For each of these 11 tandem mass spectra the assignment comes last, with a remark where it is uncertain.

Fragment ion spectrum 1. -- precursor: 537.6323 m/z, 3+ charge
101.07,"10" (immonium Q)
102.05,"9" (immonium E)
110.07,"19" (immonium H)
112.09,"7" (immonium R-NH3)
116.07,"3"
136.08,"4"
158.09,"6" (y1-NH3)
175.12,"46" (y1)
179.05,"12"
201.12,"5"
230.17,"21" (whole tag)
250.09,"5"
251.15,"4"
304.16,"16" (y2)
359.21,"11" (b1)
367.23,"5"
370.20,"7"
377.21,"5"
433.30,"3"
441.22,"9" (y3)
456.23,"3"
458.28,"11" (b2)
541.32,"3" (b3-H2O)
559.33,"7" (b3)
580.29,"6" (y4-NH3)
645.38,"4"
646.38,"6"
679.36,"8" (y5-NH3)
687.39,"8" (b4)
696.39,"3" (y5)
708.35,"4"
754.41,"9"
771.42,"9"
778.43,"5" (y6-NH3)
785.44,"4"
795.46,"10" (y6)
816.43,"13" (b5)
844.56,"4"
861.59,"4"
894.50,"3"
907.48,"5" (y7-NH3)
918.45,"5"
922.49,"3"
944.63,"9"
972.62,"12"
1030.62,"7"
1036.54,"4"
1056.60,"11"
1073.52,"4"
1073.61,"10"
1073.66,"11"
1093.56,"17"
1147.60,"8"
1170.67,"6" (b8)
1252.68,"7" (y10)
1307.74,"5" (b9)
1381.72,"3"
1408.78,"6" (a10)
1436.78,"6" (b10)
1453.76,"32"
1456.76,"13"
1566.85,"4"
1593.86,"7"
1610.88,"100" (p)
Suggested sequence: [TMT6plex]-EVTQEVVRHER
Posterior probability: 99%
Alternative assignments: none in contention
Mods: a TMT 6/10/11-plex tag on the N-terminus
Chemical formula: C65[13C]4H116N21[15N]O22
Mass error: +0.7 ppm
Share of listed intensity explained: 58%

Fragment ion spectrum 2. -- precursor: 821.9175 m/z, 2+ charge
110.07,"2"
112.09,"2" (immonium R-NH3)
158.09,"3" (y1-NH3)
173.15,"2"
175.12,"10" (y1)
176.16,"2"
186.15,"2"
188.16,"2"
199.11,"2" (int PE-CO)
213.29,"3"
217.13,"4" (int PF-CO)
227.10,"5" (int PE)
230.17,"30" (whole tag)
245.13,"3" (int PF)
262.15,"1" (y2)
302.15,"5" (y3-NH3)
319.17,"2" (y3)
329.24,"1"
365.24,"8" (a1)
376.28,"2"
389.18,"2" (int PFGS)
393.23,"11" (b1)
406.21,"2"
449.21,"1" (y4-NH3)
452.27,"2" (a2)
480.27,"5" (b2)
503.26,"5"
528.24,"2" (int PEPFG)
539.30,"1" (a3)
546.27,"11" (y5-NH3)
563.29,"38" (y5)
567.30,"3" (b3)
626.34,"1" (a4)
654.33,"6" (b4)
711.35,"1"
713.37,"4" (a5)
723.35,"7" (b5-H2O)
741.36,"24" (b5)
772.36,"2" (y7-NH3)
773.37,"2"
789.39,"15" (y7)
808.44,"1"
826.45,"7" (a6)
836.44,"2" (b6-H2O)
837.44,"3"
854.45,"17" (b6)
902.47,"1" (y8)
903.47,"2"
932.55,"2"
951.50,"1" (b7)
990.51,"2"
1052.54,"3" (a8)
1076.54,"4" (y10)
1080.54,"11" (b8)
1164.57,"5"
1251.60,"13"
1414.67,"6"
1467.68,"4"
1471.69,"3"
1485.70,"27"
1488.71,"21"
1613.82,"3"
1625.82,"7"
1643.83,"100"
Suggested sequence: [TMT6plex]-YSSSSIPEPFGSR
Posterior probability: 99%
Alternative assignments: none in contention
Mods: a TMT 6/10/11-plex tag on the N-terminus
Chemical formula: C70[13C]4H112N17[15N]O24
Mass error: +0.2 ppm
Share of listed intensity explained: 54%

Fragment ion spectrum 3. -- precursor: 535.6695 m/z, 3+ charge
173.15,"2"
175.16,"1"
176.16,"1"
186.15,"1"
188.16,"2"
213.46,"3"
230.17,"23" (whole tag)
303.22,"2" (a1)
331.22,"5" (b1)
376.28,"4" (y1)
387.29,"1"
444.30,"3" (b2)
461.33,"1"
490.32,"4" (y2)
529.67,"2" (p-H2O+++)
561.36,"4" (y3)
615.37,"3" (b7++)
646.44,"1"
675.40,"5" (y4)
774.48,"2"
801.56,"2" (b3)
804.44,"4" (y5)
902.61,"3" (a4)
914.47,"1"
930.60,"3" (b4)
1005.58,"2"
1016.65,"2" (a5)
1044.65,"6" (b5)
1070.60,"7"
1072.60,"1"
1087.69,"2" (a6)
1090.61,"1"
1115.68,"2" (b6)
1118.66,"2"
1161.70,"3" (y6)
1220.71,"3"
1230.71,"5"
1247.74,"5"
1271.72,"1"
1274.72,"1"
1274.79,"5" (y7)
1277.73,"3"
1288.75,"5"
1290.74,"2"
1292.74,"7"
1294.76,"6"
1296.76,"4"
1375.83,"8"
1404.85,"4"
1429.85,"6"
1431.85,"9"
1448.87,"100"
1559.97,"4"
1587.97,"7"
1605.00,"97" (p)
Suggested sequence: [TMT6plex]-TLK[TMT6plex]ENANK[TMT6plex]
Posterior probability: 90%
Alternative assignments: none in contention
Mods: a TMT 6/10/11-plex tag on the N-terminus, a TMT 6/10/11-plex tag on K3 and a TMT 6/10/11-plex tag on K8
Chemical formula: C62[13C]12H128N15[15N]3O20
Mass error: +0.0 ppm
Share of listed intensity explained: 47%

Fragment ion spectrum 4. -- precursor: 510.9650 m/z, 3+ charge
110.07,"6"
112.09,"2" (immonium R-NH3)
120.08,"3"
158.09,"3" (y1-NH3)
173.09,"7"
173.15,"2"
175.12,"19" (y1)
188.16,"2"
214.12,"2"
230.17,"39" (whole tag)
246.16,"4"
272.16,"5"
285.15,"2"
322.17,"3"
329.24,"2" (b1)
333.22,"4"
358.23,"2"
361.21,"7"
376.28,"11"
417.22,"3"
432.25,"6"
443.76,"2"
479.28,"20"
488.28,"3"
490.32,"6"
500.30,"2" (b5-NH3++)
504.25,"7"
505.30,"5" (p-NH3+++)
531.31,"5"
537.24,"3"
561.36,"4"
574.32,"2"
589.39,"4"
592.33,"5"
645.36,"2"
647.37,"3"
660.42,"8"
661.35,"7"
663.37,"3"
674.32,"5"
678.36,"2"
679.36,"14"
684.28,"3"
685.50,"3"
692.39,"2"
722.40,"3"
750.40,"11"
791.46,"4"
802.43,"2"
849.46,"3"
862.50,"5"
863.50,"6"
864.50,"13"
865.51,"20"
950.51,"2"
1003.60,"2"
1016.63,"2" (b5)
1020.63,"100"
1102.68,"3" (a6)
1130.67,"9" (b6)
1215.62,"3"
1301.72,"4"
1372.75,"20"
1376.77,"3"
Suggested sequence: [TMT6plex]-VK[TMT6plex]C[Carbamidomethyl]LGNPER
Posterior probability: 90%
Alternative assignments: none in contention
Mods: a TMT 6/10/11-plex tag on the N-terminus, a TMT 6/10/11-plex tag on K2 and carbamidomethylation on C3
Chemical formula: C60[13C]8H117N17[15N]2O18S
Mass error: -1.4 ppm
Share of listed intensity explained: 18%

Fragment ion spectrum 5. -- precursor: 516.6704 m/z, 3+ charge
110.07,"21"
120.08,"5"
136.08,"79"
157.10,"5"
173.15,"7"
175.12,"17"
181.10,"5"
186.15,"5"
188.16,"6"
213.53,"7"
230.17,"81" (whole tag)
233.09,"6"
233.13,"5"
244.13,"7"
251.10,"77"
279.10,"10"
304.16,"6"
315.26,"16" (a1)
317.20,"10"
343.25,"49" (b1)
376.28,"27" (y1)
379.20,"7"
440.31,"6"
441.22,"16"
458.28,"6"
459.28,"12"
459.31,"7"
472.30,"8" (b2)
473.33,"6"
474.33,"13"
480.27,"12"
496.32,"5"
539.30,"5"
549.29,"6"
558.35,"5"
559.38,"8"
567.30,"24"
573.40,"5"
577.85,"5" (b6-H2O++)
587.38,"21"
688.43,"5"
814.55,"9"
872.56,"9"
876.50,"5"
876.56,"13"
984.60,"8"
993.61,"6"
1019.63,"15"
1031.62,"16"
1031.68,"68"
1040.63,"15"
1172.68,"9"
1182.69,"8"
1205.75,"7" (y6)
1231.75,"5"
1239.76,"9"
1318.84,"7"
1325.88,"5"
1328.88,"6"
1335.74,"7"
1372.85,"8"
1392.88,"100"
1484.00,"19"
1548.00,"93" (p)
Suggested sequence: [TMT6plex]-LELTEK[TMT6plex]K[TMT6plex]
Posterior probability: 80%
Alternative assignments: none in contention

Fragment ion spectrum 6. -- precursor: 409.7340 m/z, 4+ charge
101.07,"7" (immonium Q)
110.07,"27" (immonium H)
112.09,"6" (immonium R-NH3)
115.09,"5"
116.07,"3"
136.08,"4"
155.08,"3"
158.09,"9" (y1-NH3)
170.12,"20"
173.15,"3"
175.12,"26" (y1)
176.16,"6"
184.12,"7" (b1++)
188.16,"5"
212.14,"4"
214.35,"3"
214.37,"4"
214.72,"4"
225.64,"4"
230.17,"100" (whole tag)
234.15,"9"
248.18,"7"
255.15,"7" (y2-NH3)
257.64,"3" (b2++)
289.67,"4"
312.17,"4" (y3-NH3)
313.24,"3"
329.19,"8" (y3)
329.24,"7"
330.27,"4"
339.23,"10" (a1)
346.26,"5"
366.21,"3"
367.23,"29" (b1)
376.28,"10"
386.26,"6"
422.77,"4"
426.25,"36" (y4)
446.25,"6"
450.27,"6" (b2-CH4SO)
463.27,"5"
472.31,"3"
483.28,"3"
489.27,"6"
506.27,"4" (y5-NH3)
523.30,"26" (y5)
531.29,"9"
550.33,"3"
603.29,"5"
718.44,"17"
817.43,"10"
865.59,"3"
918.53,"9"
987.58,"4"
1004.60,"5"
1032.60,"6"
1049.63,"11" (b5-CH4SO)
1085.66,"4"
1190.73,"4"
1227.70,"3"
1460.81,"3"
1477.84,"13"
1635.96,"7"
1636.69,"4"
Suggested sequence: [TMT6plex]-HM[Oxidation]QK[TMT6plex]NPPGPR
Posterior probability: 99%
Alternative assignments: none in contention
Mods: a TMT 6/10/11-plex tag on the N-terminus, oxidation on M2 and a TMT 6/10/11-plex tag on K4
Chemical formula: C65[13C]8H120N20[15N]2O18S
Mass error: -0.7 ppm
Share of listed intensity explained: 55%

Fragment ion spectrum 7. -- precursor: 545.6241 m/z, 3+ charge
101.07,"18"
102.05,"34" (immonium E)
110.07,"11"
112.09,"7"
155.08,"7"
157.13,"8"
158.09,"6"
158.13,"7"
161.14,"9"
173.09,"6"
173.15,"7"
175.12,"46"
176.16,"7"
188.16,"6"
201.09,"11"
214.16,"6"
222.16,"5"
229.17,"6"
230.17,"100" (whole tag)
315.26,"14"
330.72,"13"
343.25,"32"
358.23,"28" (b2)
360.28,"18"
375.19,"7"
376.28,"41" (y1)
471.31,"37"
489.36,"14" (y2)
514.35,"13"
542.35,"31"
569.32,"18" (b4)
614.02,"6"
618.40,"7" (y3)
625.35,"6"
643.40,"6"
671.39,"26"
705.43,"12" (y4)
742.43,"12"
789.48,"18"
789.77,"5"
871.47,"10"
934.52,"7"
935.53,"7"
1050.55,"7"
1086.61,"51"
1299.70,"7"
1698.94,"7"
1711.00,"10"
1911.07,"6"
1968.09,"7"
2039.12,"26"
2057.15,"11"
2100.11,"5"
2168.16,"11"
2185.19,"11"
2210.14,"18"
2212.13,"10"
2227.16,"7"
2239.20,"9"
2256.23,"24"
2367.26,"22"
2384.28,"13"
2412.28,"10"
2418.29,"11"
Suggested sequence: [TMT6plex]-GAPNNSC[Carbamidomethyl]SEIK[TMT6plex]
Posterior probability: 90%
Alternative assignments: none in contention
Mods: a TMT 6/10/11-plex tag on the N-terminus, carbamidomethylation on C7 and a TMT 6/10/11-plex tag on K11
Chemical formula: C62[13C]8H117N17[15N]2O23S
Mass error: +0.3 ppm
Share of listed intensity explained: 26%

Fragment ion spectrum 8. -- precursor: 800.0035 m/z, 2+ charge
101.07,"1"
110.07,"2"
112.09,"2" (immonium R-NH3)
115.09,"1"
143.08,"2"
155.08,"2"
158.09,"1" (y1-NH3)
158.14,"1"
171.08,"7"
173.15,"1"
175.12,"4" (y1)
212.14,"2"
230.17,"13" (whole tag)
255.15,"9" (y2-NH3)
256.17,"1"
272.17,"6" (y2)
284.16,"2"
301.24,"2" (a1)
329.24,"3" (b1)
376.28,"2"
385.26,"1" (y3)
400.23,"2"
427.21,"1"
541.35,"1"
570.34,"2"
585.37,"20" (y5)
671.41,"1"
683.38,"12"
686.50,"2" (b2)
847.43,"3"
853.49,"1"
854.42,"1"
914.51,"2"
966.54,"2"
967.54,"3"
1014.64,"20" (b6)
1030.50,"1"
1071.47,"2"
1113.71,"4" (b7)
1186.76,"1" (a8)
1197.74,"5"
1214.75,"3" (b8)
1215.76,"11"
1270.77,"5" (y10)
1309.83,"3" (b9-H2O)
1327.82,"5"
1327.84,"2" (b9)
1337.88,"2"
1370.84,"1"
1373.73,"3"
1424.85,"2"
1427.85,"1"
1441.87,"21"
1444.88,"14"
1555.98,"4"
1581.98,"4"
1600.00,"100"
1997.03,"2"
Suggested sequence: [TMT6plex]-VK[TMT6plex]GGVDVTLPR
Posterior probability: 99%
Alternative assignments: none in contention
Mods: a TMT 6/10/11-plex tag on the N-terminus and a TMT 6/10/11-plex tag on K2
Chemical formula: C66[13C]8H129N17[15N]2O19
Mass error: +0.2 ppm
Share of listed intensity explained: 30%

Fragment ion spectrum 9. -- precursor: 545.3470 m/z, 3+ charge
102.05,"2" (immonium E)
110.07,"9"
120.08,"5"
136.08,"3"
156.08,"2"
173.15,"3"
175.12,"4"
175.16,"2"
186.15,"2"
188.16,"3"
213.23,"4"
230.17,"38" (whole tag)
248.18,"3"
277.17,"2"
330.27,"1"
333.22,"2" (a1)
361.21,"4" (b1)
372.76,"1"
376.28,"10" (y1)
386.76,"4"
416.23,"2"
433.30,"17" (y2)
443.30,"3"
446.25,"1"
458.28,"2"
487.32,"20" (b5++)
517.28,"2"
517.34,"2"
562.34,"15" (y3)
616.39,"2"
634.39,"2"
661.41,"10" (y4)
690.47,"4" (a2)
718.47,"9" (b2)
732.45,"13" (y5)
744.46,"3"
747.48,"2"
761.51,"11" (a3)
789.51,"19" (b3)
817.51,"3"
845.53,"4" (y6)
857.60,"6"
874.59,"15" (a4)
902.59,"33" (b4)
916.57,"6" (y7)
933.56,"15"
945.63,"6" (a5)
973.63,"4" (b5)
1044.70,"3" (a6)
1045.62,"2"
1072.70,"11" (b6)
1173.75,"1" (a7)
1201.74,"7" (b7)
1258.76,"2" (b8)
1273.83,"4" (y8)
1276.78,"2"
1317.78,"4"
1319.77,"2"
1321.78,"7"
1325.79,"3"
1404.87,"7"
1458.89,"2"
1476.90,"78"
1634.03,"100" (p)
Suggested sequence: [TMT6plex]-MK[TMT6plex]ALAVEGK[TMT6plex]
Posterior probability: 99%
Alternative assignments: none in contention
Mods: a TMT 6/10/11-plex tag on the N-terminus, a TMT 6/10/11-plex tag on K2 and a TMT 6/10/11-plex tag on K9
Chemical formula: C65[13C]12H135N14[15N]3O18S
Mass error: -0.8 ppm
Share of listed intensity explained: 65%

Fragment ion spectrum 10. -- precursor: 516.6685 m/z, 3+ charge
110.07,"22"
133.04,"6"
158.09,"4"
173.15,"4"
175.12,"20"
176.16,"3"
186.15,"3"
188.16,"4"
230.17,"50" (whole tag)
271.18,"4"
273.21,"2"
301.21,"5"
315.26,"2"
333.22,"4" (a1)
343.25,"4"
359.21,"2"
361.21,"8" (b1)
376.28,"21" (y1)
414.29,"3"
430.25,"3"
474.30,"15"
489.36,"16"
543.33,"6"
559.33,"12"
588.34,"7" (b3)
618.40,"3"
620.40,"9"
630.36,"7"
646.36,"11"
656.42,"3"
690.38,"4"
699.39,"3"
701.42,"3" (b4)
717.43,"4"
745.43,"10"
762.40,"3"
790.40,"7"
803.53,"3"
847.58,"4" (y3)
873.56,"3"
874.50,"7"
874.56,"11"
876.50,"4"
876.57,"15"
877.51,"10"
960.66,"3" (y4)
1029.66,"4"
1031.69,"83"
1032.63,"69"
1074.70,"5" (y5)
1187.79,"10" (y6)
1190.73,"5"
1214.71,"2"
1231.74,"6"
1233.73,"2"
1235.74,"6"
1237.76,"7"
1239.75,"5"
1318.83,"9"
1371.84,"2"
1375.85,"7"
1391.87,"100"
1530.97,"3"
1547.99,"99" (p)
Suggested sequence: [TMT6plex]-MLNINK[TMT6plex]K[TMT6plex]
Posterior probability: 90%
Alternative assignments: none in contention
Mods: a TMT 6/10/11-plex tag on the N-terminus, a TMT 6/10/11-plex tag on K6 and a TMT 6/10/11-plex tag on K7
Chemical formula: C61[13C]12H129N14[15N]3O16S
Mass error: -0.1 ppm
Share of listed intensity explained: 27%

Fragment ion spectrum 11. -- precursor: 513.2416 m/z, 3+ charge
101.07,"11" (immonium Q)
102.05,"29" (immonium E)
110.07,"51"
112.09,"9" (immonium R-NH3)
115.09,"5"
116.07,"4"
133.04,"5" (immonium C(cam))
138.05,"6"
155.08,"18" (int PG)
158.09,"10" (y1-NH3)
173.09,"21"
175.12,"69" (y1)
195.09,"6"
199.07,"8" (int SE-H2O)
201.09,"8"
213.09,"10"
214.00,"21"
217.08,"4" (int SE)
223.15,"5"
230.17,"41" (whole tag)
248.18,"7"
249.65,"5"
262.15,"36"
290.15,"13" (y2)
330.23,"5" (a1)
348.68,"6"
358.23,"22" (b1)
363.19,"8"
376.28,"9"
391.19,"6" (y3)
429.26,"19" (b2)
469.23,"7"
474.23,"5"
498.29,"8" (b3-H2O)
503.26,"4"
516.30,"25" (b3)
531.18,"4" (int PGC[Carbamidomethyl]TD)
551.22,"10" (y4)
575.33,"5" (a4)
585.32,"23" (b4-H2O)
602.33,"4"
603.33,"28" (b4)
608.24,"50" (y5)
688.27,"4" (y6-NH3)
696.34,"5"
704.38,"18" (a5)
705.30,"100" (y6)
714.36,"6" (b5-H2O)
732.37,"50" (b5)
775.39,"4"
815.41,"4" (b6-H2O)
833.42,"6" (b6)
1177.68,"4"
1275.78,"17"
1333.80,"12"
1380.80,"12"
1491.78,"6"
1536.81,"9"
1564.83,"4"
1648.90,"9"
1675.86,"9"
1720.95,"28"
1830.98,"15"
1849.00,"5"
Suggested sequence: [TMT6plex]-QASSETPGC[Carbamidomethyl]TDR
Posterior probability: 99%
Alternative assignments: none in contention
Mods: a TMT 6/10/11-plex tag on the N-terminus and carbamidomethylation on C9
Chemical formula: C57[13C]4H101N18[15N]O25S
Mass error: -0.7 ppm
Share of listed intensity explained: 62%

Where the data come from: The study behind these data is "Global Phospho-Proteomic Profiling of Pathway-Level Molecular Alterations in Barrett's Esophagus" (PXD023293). The sample under study is from Homo sapiens. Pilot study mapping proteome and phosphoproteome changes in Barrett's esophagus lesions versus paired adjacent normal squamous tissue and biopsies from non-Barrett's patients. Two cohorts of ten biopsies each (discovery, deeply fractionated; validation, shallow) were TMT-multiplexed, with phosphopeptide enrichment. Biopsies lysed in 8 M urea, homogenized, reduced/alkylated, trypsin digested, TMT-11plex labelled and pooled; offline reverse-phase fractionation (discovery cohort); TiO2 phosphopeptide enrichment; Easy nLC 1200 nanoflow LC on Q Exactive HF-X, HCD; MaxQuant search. Digestion was done with trypsin. Measurements were performed with Q Exactive HF-X as the instrument. Fragment m/z values are singly charged equivalents where a charge could be assigned, and as recorded otherwise.